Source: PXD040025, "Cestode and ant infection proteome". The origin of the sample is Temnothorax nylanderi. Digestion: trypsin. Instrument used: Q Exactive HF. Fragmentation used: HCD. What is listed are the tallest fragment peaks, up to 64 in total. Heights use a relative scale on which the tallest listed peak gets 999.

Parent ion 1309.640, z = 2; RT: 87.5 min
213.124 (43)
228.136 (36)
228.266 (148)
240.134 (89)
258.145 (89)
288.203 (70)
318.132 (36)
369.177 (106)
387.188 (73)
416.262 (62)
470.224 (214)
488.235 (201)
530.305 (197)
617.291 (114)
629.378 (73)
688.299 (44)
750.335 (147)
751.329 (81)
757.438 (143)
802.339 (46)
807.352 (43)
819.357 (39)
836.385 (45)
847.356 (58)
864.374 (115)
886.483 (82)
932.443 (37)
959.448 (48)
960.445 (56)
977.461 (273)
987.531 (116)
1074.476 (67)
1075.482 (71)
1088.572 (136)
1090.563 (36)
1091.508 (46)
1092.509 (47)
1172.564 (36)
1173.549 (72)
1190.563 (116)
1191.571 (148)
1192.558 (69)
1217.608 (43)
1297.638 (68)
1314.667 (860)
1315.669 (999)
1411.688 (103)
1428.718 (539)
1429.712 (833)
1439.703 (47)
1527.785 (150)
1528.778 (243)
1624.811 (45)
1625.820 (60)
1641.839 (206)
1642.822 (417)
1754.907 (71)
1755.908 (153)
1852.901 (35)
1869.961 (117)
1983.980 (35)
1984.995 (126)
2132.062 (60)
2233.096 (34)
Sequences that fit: {"[+57.0215]-LSETFDNLNVNPETTEQVNQLR": "45%"}
Fragment assignments: 228.14 [internal-NL], 240.13 [b2-H2O], 258.15 [b2], 288.20 [y2], 318.13 [internal-SET], 369.18 [b3-H2O], 387.19 [b3], 416.26 [y3], 470.22 [b4-H2O], 488.24 [b4], 530.31 [y4], 617.29 [b5-H2O], 629.38 [y5], 750.34 [b6], 757.44 [y6], 836.39 [a7], 847.36 [b7-NH3], 864.37 [b7], 886.48 [y7], 959.45 [b8-H2O], 960.45 [b8-NH3], 977.46 [b8], 987.53 [y8], 1074.48 [b9-NH3], 1075.48 [b9-NH3 isotope], 1088.57 [y9], 1091.51 [b9], 1092.51 [b9 isotope], 1172.56 [b10-H2O], 1173.55 [b10-NH3], 1190.56 [b10], 1191.57 [b10 isotope], 1217.61 [y10], 1297.64 [y11-NH3], 1314.67 [y11], 1315.67 [y11 isotope], 1411.69 [y12-NH3], 1428.72 [y12], 1429.71 [y12 isotope], 1527.79 [y13], 1528.78 [y13 isotope], 1624.81 [y14-NH3], 1625.82 [y14-NH3 isotope], 1641.84 [y14], 1754.91 [y15], 1983.98 [y17]